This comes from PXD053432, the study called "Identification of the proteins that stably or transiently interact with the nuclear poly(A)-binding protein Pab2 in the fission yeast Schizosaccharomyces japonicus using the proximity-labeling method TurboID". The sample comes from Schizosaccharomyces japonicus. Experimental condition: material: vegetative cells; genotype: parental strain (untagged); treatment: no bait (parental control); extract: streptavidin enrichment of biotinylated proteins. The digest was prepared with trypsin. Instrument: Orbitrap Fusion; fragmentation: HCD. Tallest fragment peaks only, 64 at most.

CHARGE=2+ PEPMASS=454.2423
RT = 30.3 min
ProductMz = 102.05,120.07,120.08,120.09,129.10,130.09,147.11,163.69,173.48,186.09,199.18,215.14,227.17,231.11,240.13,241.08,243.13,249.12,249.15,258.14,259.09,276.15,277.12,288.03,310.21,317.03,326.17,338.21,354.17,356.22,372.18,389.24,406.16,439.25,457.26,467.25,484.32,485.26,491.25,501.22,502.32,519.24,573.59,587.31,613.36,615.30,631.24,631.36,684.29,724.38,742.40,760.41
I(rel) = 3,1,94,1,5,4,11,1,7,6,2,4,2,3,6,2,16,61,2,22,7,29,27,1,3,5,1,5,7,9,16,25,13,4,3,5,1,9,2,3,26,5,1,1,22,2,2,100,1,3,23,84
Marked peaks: y1 (147.11), y2 (276.15), y3 (389.24), y4 (502.32), y5 (631.36), y6 (760.41), b2 (277.12), b3 (406.16), b4 (519.24), y1-H2O (129.10), y1-NH3 (130.09), y2-H2O (258.14), y4-H2O (484.32), y5-H2O (613.36), y6-H2O (742.40), a2 (249.12), a4 (491.25), int(LI-CO) (199.18), int(EL-CO) (215.14), int(LI) (227.17), int(EE-H2O) (241.08), int(EL) (243.13), int(EE) (259.09), int(ELI-H2O) (338.21), int(EEL-H2O) (354.17), int(ELI) (356.22), int(EEL) (372.18), int(EELI) (485.26), E immonium (102.05), F immonium (120.08)
ID: FEELIEK - confident
Theoretical neutral mass: 906.4698 Da
Error: +0.2 ppm
Backbone bonds with an ion: 6 of 6
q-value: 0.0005